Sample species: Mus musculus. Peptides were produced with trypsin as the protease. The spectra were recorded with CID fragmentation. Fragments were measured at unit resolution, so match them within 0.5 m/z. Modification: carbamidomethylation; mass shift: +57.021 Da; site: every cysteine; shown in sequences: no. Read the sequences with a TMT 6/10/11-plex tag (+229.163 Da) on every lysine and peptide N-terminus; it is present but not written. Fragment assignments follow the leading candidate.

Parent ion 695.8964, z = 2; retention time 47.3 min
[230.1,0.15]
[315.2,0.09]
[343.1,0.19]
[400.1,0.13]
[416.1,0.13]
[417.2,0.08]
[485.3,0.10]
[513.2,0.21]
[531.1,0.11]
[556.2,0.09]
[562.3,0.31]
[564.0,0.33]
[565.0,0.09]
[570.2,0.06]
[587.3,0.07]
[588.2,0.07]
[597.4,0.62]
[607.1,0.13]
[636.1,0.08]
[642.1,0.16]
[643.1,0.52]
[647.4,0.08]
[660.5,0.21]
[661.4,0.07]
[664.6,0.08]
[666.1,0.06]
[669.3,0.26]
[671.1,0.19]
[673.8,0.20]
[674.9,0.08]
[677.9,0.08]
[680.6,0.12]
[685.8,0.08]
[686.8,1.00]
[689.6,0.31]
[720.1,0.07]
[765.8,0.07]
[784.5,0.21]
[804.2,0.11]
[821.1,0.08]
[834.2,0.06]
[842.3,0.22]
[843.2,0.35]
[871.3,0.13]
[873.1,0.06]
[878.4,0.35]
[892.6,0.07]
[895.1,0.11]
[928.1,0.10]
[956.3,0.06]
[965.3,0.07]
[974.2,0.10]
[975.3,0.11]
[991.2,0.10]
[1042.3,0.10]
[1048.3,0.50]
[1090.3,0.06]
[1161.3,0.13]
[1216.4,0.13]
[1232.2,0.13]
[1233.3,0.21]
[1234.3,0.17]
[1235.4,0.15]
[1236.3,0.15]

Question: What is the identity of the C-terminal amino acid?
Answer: Arginine, i.e. R.

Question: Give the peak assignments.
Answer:
ion	m/z
a1	315.2
b1	343.1
b2	400.1
a3	485.3
b3	513.2
b4	570.2
y6	607.1
b5	671.1
parent-H2O++	686.8
y7	720.1
b6	784.5
y8-NH3	804.2
y8	821.1
b7	871.3
y9	878.4
y10	991.2
b9	1042.3
y11	1048.3
b11	1216.4

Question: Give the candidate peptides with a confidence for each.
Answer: LGLGTISGNSSR 99%

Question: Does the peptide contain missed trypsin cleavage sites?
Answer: Missed cleavages: none.